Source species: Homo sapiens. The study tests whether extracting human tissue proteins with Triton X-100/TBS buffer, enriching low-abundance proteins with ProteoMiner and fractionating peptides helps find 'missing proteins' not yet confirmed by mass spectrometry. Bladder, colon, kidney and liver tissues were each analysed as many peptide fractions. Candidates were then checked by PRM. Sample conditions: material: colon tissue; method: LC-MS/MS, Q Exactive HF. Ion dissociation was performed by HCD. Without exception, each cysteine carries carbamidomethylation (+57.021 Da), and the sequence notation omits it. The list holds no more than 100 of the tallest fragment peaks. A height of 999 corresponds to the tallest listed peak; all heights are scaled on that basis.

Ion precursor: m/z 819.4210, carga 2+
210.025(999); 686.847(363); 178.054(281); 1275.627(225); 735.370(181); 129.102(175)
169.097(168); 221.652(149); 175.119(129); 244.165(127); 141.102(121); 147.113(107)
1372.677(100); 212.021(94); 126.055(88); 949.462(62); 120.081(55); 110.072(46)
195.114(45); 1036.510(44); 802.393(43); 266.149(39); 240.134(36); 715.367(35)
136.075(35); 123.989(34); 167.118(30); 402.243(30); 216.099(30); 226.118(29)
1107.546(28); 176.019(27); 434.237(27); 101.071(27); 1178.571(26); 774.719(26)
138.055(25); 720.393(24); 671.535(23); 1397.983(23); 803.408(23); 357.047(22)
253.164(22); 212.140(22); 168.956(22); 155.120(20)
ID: PAPPPAASFSPSEVQR (prob. 0.99)
Theoretical neutral mass: 1636.8209 Da
Bonds covered: 11 of 15
Protein match: Fatty acid 2-hydroxylase (FA2H, Q7L5A8)
Organism: Homo sapiens
Annotation: 686.847 is y13++ | 1275.627 is y12+ | 735.370 is y14++ | 169.097 is b2+ | 175.119 is y1+ | 141.102 is a2+ | 1372.677 is y13+ | 949.462 is y8+ | 120.081 is Imm-F | 1036.510 is y9+ | 802.393 is y7+ | 266.149 is b3+ | 240.134 is internal PAA | 715.367 is y6+ | 402.243 is y3+ | 1107.546 is b12+ | 434.237 is internal PPPAA | 101.071 is Imm-Q | 1178.571 is y11+